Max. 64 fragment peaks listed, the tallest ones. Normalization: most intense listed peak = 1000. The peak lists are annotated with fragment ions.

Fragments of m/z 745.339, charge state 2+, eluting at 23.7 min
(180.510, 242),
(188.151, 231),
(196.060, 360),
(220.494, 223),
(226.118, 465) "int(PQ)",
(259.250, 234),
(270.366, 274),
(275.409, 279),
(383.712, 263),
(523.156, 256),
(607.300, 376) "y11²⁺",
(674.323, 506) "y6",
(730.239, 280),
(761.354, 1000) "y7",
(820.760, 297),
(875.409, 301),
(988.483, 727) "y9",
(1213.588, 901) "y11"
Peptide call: EM[Oxidation]PQNLSGGEQQR
Conf.: high
Next best: n/a
Monoisotopic mass: 1488.6627 Da
Bonds covered: 4 of 12
Protein: Cell division ATP-binding protein FtsE (ftsE, Q8KEU2)
Protein positions: 132-144
Organism: Chlorobaculum tepidum
Measured neutral mass: 1488.663 Da
Stretches of unproven order: E1-M2, P3-Q4, N5-L6, G8-R13

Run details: This one is from Chlorobaculum tepidum TLS. Recorded for this sample: material: extracellular sulfur globules; time: 20 hours post incubation. The enzyme used for digestion was trypsin. Ion dissociation was performed by HCD.